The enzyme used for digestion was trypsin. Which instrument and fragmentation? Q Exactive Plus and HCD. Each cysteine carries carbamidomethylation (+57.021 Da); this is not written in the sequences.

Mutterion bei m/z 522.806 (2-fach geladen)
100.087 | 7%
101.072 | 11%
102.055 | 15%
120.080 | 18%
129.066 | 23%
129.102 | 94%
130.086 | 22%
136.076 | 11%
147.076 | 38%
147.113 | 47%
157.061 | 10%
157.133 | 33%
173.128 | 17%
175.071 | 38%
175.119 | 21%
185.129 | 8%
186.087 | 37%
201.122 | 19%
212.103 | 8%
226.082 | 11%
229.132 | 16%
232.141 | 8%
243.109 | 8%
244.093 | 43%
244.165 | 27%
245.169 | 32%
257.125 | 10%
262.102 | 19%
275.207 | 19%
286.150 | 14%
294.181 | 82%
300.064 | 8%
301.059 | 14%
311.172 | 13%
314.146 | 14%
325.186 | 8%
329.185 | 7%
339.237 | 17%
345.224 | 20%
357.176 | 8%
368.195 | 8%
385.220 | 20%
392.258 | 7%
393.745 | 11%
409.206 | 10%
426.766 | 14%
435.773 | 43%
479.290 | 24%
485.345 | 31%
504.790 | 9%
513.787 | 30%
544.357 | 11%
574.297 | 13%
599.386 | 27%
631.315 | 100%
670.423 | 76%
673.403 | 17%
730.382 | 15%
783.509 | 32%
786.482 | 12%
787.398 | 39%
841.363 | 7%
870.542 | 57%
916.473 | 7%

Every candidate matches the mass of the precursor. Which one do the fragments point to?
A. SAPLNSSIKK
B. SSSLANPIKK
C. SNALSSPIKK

The answer is B. For the b and y ions, the match counts are 3 for A, 12 for B and 4 for C.

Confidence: high
Fragment annotation: 129.102 (y1-H2O), 130.086 (y1-NH3), 147.076 (a2), 147.113 (y1), 157.061 (b2-H2O), 175.071 (b2), 244.093 (b3-H2O), 262.102 (b3), 275.207 (y2), 325.186 (int(NPI)), 339.237 (int(PIK)), 357.176 (b4-H2O), 392.258 (y7²⁺), 426.766 (y8-H2O²⁺), 435.773 (y8²⁺), 479.290 (y9²⁺), 485.345 (y4), 599.386 (y5), 670.423 (y6), 783.509 (y7), 870.542 (y8)